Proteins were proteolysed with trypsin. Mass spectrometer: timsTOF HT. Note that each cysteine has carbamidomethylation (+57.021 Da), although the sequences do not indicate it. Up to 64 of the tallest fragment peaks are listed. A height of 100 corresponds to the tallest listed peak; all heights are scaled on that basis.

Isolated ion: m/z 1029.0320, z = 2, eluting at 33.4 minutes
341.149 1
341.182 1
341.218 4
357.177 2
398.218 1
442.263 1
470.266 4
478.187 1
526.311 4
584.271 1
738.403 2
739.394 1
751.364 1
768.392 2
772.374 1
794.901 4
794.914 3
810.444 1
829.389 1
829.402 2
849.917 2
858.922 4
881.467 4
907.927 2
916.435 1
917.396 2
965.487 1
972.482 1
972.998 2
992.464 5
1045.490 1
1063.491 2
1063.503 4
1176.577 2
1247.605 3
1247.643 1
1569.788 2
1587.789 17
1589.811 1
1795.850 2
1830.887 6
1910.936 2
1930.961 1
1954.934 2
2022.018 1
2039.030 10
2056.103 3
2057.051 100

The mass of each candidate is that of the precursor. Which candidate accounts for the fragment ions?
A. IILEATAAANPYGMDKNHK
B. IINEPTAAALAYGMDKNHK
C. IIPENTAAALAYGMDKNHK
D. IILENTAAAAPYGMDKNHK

Option B. Matching the b and y ions to the spectrum gives 8 for A, 18 for B, 14 for C and 8 for D.

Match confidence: 99%
Fragment assignments: 341.182 is internal PTAA, 341.218 is b3, 357.177 is internal INE, 398.218 is y3, 442.263 is a4, 470.266 is b4, 526.311 is y4, 739.394 is b7, 772.374 is y6, 810.444 is b8, 829.402 is y7, 849.917 is y16-H2O 2+, 858.922 is y16 2+, 881.467 is b9, 972.482 is y18 2+, 992.464 is y8, 1045.490 is y9-H2O, 1063.503 is y9, 1176.577 is y10, 1247.605 is y11, 1569.788 is y15-H2O, 1587.789 is y15, 1830.887 is y17, 1910.936 is b18, 2057.051 is p